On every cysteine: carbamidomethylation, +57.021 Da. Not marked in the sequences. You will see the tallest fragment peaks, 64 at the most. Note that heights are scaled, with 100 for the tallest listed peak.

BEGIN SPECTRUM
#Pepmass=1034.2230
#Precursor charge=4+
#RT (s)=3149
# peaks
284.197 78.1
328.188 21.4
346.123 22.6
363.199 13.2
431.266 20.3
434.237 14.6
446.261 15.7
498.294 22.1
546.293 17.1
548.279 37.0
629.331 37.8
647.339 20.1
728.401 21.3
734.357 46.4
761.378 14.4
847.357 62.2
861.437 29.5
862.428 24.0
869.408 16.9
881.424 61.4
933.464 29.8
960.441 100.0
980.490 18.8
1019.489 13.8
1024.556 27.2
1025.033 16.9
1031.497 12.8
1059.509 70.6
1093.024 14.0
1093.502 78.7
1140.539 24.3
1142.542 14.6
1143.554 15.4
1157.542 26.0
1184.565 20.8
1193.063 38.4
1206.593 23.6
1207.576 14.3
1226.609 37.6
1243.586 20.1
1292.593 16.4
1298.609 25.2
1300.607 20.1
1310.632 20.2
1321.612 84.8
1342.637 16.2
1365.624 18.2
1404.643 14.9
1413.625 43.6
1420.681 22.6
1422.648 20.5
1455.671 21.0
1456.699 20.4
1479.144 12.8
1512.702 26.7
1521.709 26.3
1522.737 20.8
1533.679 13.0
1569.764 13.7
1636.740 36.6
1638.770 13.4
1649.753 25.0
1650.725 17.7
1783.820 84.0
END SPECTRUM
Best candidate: YGSSHTDVIVTEDENTAEFFLQHVDSACVFWNASTR at M+1, probability 90%
Theoretical neutral mass: 4131.8545 Da
Bond coverage: 22 of 35
Measured neutral mass: 4132.863 Da (M+1 peak)
Order not shown by the fragments: Y1-V8, T11-E12, F20-Q22, S26-A27, S34-R36
Marked peaks: 328.188 int DVI | 346.123 int TED | 363.199 y3+ | 434.237 y4+ | 548.279 y5+ | 734.357 y6+ | 847.357 b8+ | 881.424 y7+ | 960.441 b9+ | 980.490 y8+ | 1019.489 y17++ | 1059.509 b10+ | 1093.024 y18++ | 1140.539 y9+ | 1142.542 b11-H2O+ | 1143.554 b11-H2O+ iso1 | 1157.542 y19++ | 1184.565 y20-NH3++ | 1193.063 y20++ | 1243.586 y21++ | 1298.609 y11+ | 1300.607 y22++ | 1404.643 b13+ | 1413.625 y12+ | 1422.648 y24++ | 1512.702 y13+ | 1533.679 b14+ | 1649.753 y14+

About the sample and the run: The material is from Homo sapiens. Conditions of this sample: run type: fraction series; strain: MHCC97H; material: cells; health: hepatocellular carcinoma; method: Q Exactive, data-dependent LC-MS/MS; fraction: fraction 11. Fragment ions were generated by HCD.